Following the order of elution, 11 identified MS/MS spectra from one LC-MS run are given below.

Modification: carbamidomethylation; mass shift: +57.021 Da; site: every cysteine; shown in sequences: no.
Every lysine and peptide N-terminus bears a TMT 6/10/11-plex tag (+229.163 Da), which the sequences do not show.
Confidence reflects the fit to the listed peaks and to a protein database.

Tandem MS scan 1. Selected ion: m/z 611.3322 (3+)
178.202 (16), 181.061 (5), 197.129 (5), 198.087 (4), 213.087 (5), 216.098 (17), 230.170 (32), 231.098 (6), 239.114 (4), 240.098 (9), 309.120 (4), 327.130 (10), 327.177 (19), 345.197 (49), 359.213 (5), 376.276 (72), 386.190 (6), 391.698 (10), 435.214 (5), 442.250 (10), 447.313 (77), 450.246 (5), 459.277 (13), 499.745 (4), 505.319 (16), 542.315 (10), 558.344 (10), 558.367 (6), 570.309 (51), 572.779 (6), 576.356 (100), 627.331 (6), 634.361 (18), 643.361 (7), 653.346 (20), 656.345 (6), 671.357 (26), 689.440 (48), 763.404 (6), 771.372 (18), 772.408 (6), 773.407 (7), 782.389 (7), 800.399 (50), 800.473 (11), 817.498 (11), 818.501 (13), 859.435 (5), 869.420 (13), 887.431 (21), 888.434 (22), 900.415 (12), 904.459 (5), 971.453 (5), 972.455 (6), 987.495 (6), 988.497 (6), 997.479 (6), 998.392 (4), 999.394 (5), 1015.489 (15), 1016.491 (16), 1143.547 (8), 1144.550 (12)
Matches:
  DPQTESQQLEAK	confident, 99%
Fragment matches: 376.276: y1; 447.313: y2; 576.356: y3; 689.440: y4; 817.498: y5; 345.197: b1; 442.250: b2; 570.309: b3; 671.357: b4; 800.399: b5; 887.431: b6; 1015.489: b7; 1143.547: b8; 558.344: y3-H2O; 800.473: y5-NH3; 653.346: b4-H2O; 782.389: b5-H2O; 869.420: b6-H2O; 997.479: b7-H2O; 542.315: a3; 643.361: a4; 772.408: a5; 859.435: a6; 987.495: a7; 198.087: int(SQ-H2O); 213.087: int(TE-H2O); 216.098: int(SQ); 231.098: int(TE); 230.170: cleaved tag; 888.434: b6+i; 988.497: a7+i; 1016.491: b7+i

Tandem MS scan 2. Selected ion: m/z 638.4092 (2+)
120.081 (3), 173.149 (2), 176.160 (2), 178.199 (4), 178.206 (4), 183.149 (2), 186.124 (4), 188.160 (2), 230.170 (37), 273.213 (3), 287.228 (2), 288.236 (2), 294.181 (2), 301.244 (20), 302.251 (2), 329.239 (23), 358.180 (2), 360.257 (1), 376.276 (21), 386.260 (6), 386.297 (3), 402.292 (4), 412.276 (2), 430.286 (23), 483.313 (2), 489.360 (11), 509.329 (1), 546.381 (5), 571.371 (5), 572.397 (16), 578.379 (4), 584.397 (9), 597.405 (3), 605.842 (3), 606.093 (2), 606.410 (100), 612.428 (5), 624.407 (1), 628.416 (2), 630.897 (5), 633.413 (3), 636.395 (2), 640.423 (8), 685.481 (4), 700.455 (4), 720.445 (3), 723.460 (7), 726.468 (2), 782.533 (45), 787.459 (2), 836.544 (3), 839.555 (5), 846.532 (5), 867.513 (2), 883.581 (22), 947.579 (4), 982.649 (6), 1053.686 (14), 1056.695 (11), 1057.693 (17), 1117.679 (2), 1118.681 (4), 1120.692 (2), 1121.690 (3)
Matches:
  VTPLM[Oxidation]IK	fairly confident, 95%
Fragment matches: 376.276: y1; 489.360: y2; 636.395: y3; 846.532: y5; 947.579: y6; 329.239: b1; 430.286: b2; 640.423: b4; 787.459: b5; 572.397: y3-CH4SO; 685.481: y4-CH4SO; 782.533: y5-CH4SO; 883.581: y6-CH4SO; 412.276: b2-H2O; 509.329: b3-H2O; 723.460: b5-CH4SO; 836.544: b6-CH4SO; 301.244: a1; 402.292: a2; 612.428: a4; 606.410: precursor-CH4SO^2; 358.180: int(PLM[Oxidation]); 230.170: cleaved tag

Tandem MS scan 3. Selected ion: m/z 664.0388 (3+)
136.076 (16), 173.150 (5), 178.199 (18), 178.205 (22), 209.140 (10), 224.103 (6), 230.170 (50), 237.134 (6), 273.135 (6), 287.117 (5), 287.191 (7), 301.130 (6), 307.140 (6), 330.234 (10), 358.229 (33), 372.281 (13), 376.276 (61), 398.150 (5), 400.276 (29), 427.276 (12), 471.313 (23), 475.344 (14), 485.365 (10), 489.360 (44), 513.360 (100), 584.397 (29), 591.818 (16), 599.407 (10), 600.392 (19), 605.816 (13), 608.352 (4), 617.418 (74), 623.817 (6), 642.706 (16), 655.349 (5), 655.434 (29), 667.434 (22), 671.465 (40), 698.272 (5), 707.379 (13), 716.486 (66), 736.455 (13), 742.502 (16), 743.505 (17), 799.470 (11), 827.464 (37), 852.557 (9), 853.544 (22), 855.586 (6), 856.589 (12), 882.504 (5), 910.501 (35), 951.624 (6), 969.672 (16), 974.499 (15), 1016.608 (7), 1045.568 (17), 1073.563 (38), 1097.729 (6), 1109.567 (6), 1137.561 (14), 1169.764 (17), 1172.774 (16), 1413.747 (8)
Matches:
  GLLPGCM[Oxidation]YHVQLK	confident, 99%
Fragment matches: 376.276: y1; 489.360: y2; 617.418: y3; 716.486: y4; 853.544: y5; 427.276: y5^2; 1016.608: y6; 287.191: b1; 400.276: b2; 513.360: b3; 667.434: b5; 827.464: b6; 974.499: b7; 1137.561: b8; 599.407: y3-H2O; 600.392: y3-NH3; 1413.747: y10-CH4SO; 910.501: b7-CH4SO; 1073.563: b8-CH4SO; 372.281: a2; 485.365: a3; 799.470: a6; 1109.567: a8; 642.706: precursor-CH4SO^3; 209.140: int(HV-CO); 237.134: int(HV); 273.135: int(YH-CO); 301.130: int(YH); 136.076: immonium Y; 230.170: cleaved tag
Probably mixed in: QILAPVVK [z=2] - 471.313: b2; 475.344: y2; 584.397: b3; 655.434: b4; 671.465: y4; 742.502: y5; 855.586: y6

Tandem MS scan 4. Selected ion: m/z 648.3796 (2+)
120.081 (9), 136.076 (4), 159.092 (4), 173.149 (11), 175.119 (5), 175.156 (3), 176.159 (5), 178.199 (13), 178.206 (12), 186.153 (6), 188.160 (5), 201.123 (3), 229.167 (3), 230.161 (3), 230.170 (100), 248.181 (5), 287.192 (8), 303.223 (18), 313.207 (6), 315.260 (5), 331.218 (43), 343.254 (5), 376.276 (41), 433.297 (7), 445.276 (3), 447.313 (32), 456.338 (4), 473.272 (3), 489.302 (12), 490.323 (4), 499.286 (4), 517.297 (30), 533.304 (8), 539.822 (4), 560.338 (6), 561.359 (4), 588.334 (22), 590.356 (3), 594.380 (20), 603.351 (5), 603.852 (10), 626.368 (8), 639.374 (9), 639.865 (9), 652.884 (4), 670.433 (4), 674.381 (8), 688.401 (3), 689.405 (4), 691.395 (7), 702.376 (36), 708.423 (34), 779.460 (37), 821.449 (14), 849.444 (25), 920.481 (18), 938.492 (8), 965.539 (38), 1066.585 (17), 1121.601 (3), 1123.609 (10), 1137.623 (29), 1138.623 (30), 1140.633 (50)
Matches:
  TWANFAK	confident, 99%
Fragment matches: 376.276: y1; 447.313: y2; 594.380: y3; 708.423: y4; 779.460: y5; 965.539: y6; 331.218: b1; 517.297: b2; 588.334: b3; 702.376: b4; 849.444: b5; 920.481: b6; 691.395: y4-NH3; 499.286: b2-H2O; 303.223: a1; 489.302: a2; 560.338: a3; 674.381: a4; 821.449: a5; 639.374: precursor-H2O^2; 639.865: precursor-NH3^2; 120.081: immonium F; 159.092: immonium W; 230.170: cleaved tag

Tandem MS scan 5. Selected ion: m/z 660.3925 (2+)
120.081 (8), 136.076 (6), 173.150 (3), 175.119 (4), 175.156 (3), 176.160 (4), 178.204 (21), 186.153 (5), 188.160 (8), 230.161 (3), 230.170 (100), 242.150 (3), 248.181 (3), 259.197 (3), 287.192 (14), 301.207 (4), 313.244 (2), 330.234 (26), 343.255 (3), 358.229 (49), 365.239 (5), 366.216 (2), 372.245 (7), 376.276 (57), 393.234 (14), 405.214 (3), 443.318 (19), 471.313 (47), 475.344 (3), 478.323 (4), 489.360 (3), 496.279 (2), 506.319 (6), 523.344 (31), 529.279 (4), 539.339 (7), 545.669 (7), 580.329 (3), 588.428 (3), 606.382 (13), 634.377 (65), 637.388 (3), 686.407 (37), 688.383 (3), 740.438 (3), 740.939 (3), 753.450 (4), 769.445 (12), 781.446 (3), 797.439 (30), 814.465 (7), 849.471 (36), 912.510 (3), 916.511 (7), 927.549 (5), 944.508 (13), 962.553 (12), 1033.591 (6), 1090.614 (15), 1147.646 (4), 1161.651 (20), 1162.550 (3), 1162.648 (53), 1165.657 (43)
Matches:
  GAIYYFK	confident, 99%
Fragment matches: 376.276: y1; 523.344: y2; 686.407: y3; 849.471: y4; 962.553: y5; 1033.591: y6; 287.192: b1; 358.229: b2; 471.313: b3; 634.377: b4; 797.439: b5; 944.508: b6; 506.319: y2-NH3; 259.197: a1; 330.234: a2; 443.318: a3; 606.382: a4; 769.445: a5; 916.511: a6; 120.081: immonium F; 136.076: immonium Y; 230.170: cleaved tag

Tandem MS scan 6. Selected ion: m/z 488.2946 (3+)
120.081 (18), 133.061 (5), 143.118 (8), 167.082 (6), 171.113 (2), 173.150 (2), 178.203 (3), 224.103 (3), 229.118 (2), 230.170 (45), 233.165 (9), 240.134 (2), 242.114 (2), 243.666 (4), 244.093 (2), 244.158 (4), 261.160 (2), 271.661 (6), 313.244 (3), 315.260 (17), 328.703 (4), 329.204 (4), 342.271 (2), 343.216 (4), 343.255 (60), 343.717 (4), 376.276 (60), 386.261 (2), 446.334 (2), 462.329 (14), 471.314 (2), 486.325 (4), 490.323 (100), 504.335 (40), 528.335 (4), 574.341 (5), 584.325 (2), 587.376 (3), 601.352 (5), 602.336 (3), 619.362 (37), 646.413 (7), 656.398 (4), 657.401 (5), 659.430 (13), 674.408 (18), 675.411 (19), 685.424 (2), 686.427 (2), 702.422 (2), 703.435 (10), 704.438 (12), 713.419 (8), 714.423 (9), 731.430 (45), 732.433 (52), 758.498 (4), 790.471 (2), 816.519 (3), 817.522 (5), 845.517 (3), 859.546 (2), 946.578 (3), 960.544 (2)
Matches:
  LFPSGLDQK	confident, 99%
Fragment matches: 376.276: y1; 504.335: y2; 619.362: y3; 343.255: b1; 490.323: b2; 587.376: b3; 674.408: b4; 731.430: b5; 486.325: y2-H2O; 244.158: y2-NH3^2; 601.352: y3-H2O; 602.336: y3-NH3; 656.398: b4-H2O; 713.419: b5-H2O; 315.260: a1; 462.329: a2; 646.413: a4; 703.435: a5; 143.118: int(GL-CO); 171.113: int(GL); 224.103: int(PSG-H2O); 229.118: int(LD); 242.114: int(PSG); 244.093: int(DQ); 120.081: immonium F; 230.170: cleaved tag

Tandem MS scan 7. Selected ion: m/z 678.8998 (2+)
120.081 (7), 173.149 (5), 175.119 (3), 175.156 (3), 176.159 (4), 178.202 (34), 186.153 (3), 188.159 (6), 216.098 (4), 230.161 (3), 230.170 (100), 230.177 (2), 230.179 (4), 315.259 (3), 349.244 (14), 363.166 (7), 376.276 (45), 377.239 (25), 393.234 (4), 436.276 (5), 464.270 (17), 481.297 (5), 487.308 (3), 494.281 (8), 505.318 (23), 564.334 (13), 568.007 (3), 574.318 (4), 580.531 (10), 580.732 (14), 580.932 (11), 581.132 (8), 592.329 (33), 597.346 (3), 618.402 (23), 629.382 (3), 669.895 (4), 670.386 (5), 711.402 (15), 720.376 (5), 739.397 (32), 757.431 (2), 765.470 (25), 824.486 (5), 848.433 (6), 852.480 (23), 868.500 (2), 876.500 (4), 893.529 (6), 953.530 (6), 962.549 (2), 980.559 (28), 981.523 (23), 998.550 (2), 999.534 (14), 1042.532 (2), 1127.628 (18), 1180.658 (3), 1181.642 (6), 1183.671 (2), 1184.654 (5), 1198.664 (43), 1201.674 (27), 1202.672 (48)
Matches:
  FSQFLEK	confident, 99%
Fragment matches: 376.276: y1; 505.318: y2; 618.402: y3; 765.470: y4; 893.529: y5; 980.559: y6; 377.239: b1; 464.270: b2; 592.329: b3; 739.397: b4; 852.480: b5; 981.523: b6; 487.308: y2-H2O; 876.500: y5-NH3; 962.549: y6-H2O; 574.318: b3-H2O; 349.244: a1; 436.276: a2; 564.334: a3; 711.402: a4; 824.486: a5; 953.530: a6; 669.895: precursor-H2O^2; 670.386: precursor-NH3^2; 216.098: int(SQ); 363.166: int(SQF); 120.081: immonium F; 230.170: cleaved tag

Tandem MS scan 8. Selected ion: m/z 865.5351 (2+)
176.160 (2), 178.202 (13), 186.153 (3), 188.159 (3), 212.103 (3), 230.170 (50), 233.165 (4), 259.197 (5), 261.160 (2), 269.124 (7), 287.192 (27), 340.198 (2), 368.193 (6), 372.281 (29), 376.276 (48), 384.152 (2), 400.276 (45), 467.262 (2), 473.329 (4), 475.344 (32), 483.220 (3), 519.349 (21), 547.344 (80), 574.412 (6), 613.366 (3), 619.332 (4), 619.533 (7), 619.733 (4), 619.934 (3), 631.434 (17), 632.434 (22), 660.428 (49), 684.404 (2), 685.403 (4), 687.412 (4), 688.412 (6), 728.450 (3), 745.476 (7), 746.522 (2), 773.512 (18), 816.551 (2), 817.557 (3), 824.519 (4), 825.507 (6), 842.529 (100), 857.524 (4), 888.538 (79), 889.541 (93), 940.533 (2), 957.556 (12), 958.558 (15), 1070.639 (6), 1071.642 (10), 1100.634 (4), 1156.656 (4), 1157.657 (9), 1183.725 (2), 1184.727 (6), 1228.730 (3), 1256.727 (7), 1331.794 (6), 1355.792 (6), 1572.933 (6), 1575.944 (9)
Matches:
  GLFIIDPNGVVK	confident, 99%
Fragment matches: 376.276: y1; 475.344: y2; 574.412: y3; 631.434: y4; 745.476: y5; 842.529: y6; 957.556: y7; 1070.639: y8; 1183.725: y9; 287.192: b1; 400.276: b2; 547.344: b3; 660.428: b4; 773.512: b5; 888.538: b6; 1156.656: b9; 728.450: y5-NH3; 825.507: y6-NH3; 940.533: y7-NH3; 259.197: a1; 372.281: a2; 519.349: a3; 632.434: a4; 212.103: int(PN); 233.165: int(LF-CO); 261.160: int(LF); 269.124: int(PNG); 368.193: int(PNGV); 384.152: int(DPNG); 467.262: int(PNGVV); 230.170: cleaved tag

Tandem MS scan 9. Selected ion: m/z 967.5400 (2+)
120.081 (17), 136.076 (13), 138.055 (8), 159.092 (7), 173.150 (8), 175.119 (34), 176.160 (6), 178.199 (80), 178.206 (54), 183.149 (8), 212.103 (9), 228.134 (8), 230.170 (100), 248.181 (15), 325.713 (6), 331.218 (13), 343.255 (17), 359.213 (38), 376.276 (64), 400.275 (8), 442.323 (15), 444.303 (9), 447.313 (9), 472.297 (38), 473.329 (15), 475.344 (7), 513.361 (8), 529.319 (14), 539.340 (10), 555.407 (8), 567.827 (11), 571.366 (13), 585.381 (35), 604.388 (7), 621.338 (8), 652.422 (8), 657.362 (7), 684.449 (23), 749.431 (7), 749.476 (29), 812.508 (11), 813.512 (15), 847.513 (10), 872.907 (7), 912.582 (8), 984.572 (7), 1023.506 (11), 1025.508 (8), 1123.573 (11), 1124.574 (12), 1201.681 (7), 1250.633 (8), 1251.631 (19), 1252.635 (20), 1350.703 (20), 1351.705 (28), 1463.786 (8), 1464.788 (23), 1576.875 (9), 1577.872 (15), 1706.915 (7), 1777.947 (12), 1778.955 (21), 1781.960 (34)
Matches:
  ELLVQVCQFSNVLR	confident, 99%
Fragment matches: 175.119: y1; 1023.506: y8; 1250.633: y10; 359.213: b1; 472.297: b2; 585.381: b3; 684.449: b4; 812.508: b5; 331.218: a1; 444.303: a2; 120.081: immonium F; 230.170: cleaved tag

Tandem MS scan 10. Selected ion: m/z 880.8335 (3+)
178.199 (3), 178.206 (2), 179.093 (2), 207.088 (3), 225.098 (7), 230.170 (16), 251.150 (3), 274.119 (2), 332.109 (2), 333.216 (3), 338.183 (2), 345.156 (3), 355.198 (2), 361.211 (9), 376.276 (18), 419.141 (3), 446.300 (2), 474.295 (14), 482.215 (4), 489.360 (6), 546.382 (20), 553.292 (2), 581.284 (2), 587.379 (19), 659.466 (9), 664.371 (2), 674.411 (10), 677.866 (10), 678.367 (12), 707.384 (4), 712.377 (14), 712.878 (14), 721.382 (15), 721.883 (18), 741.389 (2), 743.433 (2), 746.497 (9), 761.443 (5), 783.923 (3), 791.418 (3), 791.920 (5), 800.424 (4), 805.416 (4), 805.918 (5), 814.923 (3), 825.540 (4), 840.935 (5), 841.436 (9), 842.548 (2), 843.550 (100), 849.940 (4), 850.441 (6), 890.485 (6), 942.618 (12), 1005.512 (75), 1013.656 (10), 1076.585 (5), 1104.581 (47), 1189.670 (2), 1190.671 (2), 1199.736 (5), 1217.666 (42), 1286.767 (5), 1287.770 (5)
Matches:
  MLISSEDVLHSWAVPSLGLK	confident, 99%
Fragment matches: 376.276: y1; 489.360: y2; 546.382: y3; 659.466: y4; 746.497: y5; 843.550: y6; 942.618: y7; 1013.656: y8; 1199.736: y9; 1286.767: y10; 361.211: b1; 474.295: b2; 587.379: b3; 674.411: b4; 761.443: b5; 890.485: b6; 1005.512: b7; 1104.581: b8; 1217.666: b9; 677.866: b10^2; 721.382: b11^2; 849.940: b13^2; 825.540: y6-H2O; 743.433: b5-H2O; 712.377: b11-H2O^2; 805.416: b12-H2O^2; 840.935: b13-H2O^2; 333.216: a1; 446.300: a2; 1076.585: a8; 1189.670: a9; 207.088: int(HS-H2O); 225.098: int(HS); 251.150: int(LH); 274.119: int(SW); 332.109: int(SED); 338.183: int(LHS); 345.156: int(SWA); 355.198: int(AVPS); 419.141: int(SSED); 482.215: int(HSWA); 230.170: cleaved tag; 678.367: b10^2+i; 712.878: b11-H2O^2+i; 721.883: b11^2+i; 805.918: b12-H2O^2+i; 841.436: b13-H2O^2+i; 850.441: b13^2+i; 1190.671: a9+i; 1287.770: y10+i

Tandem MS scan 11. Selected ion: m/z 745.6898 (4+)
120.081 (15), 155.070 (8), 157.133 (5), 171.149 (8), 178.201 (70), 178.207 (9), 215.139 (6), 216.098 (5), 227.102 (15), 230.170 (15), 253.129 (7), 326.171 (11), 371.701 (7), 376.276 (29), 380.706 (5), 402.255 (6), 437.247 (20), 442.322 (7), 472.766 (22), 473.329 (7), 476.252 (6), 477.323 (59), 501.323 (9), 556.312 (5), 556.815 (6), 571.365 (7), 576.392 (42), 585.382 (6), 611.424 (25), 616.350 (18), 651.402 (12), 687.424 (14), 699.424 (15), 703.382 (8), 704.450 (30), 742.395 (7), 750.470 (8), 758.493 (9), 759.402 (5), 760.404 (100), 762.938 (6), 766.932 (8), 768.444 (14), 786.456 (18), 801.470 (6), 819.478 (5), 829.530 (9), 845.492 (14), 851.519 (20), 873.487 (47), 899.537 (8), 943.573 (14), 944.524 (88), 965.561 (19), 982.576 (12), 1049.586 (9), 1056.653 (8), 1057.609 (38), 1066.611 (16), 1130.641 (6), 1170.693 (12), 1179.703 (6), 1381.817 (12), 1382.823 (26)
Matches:
  VLEQSLTEVSGLIPEVLNAFPILLR	fairly confident, 90%
Fragment matches: 611.424: y5; 758.493: y6; 829.530: y7; 943.573: y8; 1056.653: y9; 1381.817: y12; 442.322: b2; 571.365: b3; 699.424: b4; 786.456: b5; 899.537: b6; 768.444: b5-H2O; 982.576: b7-H2O; 120.081: immonium F; 230.170: cleaved tag
Probably mixed in: TAVDSGIALLTNFQVTK [z=3] - 376.276: y1; 402.255: b2; 477.323: y2; 501.323: b3; 576.392: y3; 616.350: b4; 703.382: b5; 704.450: y4; 760.404: b6; 851.519: y5; 873.487: b7; 944.524: b8; 965.561: y6; 1057.609: b9; 1066.611: y7; 1170.693: b10

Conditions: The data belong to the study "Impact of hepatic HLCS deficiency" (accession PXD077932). Sample organism: Mus musculus. Conditions of this sample: run type: fraction series; material: liver; genotype: Hlcs floxed; time: 24 h fasted; tmt mix: eGFP-injected control and iCre-injected Hlcs liver knockout; fraction: 12. The peptides come from proteins digested with trypsin. The peptide ions were fragmented by HCD; the mass spectrometer was Orbitrap Fusion Lumos.